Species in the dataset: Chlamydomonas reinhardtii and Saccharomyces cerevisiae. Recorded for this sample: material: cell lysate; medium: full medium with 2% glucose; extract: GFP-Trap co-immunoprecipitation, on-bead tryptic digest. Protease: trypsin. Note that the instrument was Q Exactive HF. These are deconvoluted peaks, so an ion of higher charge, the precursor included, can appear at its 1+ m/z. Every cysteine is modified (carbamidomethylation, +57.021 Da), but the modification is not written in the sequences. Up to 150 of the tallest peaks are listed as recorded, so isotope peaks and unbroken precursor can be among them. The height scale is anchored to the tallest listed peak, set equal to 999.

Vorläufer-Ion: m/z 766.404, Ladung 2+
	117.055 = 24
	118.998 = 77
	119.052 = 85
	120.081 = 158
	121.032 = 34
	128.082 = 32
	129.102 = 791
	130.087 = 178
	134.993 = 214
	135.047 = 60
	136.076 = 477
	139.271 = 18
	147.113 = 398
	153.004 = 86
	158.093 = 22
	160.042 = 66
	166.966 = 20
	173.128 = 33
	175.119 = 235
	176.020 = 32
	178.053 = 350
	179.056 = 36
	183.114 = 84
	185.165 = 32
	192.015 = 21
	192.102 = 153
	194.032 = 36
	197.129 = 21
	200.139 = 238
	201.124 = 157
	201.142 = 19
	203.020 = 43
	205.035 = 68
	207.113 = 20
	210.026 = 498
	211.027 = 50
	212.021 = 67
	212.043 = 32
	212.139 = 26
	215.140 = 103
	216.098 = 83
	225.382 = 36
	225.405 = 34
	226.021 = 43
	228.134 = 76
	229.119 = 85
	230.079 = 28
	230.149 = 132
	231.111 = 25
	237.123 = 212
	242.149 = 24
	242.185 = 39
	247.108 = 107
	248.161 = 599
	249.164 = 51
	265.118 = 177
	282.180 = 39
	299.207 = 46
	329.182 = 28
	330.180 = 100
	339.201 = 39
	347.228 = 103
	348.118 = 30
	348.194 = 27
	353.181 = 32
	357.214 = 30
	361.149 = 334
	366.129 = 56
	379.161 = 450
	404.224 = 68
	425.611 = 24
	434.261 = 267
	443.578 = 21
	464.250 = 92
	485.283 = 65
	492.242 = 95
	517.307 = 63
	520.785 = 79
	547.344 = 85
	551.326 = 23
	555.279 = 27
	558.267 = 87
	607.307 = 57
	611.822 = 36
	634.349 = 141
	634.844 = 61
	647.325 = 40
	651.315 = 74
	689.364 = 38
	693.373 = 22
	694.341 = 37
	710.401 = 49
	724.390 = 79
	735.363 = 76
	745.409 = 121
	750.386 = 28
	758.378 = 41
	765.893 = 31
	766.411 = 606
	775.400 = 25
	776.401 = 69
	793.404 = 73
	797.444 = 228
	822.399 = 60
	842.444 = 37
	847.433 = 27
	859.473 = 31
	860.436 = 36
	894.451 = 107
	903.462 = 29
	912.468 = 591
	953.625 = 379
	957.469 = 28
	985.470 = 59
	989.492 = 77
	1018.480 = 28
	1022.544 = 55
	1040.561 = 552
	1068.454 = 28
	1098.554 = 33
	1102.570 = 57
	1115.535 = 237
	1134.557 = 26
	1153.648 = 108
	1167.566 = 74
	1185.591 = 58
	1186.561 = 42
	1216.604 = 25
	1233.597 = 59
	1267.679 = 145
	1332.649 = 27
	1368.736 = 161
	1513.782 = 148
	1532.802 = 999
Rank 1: YTNLKDSYLSVTK
Reliability: 0.99
Formula: C69H110N16O23
Calculated mass: 1530.7930 Da
Protein match: CTP synthase 2 (URA8, P38627)
Protein positions: 312-324
Protein's organism: Saccharomyces cerevisiae
Observed mass: 1530.793 Da
Fragment assignments: 129.10 -> y1-H2O, 130.09 -> y1-NH3, 136.08 -> imm Y, 147.11 -> y1, 173.13 -> internal LS-CO, 183.11 -> internal LS-H2O, 200.14 -> internal NL-CO, 201.12 -> internal LS, 201.14 -> internal NL-CO iso1, 216.10 -> internal TN, 228.13 -> internal NL, 230.15 -> y2-H2O, 237.12 -> a2, 242.19 -> internal LK, 247.11 -> b2-H2O, 248.16 -> y2, 249.16 -> y2 iso1, 265.12 -> b2, 329.18 -> internal TNL, 347.23 -> y3, 348.12 -> internal DSY-H2O, 357.21 -> internal LKD, 361.15 -> b3-H2O, 366.13 -> internal DSY, 379.16 -> b3, 434.26 -> y4, 464.25 -> a4, 492.24 -> b4, 520.79 -> y9^2, 547.34 -> y5, 634.35 -> y11^2, 710.40 -> y6, 735.36 -> b6, 797.44 -> y7, 822.40 -> b7, 894.45 -> y8-H2O, 912.47 -> y8, 957.47 -> a8, 985.47 -> b8, 1022.54 -> y9-H2O, 1040.56 -> y9, 1098.55 -> b9, 1153.65 -> y10, 1167.57 -> b10-H2O, 1267.68 -> y11, 1368.74 -> y12